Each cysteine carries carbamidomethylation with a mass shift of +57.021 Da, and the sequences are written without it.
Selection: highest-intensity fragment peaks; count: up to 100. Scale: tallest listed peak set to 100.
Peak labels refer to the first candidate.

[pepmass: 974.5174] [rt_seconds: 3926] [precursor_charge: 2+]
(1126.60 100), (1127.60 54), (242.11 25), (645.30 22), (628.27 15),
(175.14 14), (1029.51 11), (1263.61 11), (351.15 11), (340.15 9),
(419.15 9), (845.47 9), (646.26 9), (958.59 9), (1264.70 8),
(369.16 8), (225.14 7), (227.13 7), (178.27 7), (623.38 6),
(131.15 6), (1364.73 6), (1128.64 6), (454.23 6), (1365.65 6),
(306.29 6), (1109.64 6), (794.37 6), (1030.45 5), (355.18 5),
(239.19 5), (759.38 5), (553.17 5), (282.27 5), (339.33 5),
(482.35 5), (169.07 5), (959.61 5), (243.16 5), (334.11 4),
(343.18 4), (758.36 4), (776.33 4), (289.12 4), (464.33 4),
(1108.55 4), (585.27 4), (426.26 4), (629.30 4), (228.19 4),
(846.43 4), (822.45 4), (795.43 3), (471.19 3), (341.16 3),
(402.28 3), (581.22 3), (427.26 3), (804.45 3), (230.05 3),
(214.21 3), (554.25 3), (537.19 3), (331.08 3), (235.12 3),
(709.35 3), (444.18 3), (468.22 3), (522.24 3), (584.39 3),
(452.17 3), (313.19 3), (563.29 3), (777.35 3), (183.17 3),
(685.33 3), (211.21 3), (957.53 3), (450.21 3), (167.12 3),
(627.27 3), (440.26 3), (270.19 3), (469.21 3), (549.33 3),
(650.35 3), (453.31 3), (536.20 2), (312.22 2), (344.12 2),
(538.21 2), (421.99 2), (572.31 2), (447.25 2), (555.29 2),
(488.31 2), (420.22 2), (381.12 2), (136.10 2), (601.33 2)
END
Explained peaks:
y10	1126.60
y10 M+1	1127.60
b2	242.11
y5	645.30
y5-NH3	628.27
y1	175.14
y9	1029.51
y11	1263.61
y3	419.15
y7	845.47
y5 M+1	646.26
y8	958.59
y11 M+1	1264.70
b2-NH3	225.14
y12	1364.73
y12 M+1	1365.65
y10-NH3	1109.64
a7	794.37
y9 M+1	1030.45
b3	355.18
y8 M+1	959.61
y6	758.36
y2-NH3	289.12
y10-H2O	1108.55
y5-NH3 M+1	629.30
y7 M+1	846.43
b7	822.45
y3-NH3	402.28
b7-H2O	804.45
a2	214.21
b5	584.39
b4-NH3	452.17
b6	685.33
y5-H2O	627.27
y3 M+1	420.22
Potential peptides:
1. IQLNDTHPALSIPELMR (prob. 0.99)
Modified residues: none
Formula: C85H142N24O26S
Mass error: -2.3 ppm
Intensity explained: 61%
Cleavages seen: 12 of 16
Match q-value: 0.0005
Peptide ends: one end was not made by the enzyme

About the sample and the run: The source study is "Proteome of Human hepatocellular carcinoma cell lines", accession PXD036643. Organism: Homo sapiens. Sample conditions: run type: fraction series; strain: HCCLM3; material: cultured cells; health: hepatocellular carcinoma; medium: DMEM with 10% fetal bovine serum; extract: whole-cell lysate tryptic peptides, high-pH reversed-phase fractionated; fraction: 6. Protein cleavage by trypsin. These are HCD spectra acquired on Q Exactive HF. Expect fragment mass errors of up to 0.5 m/z.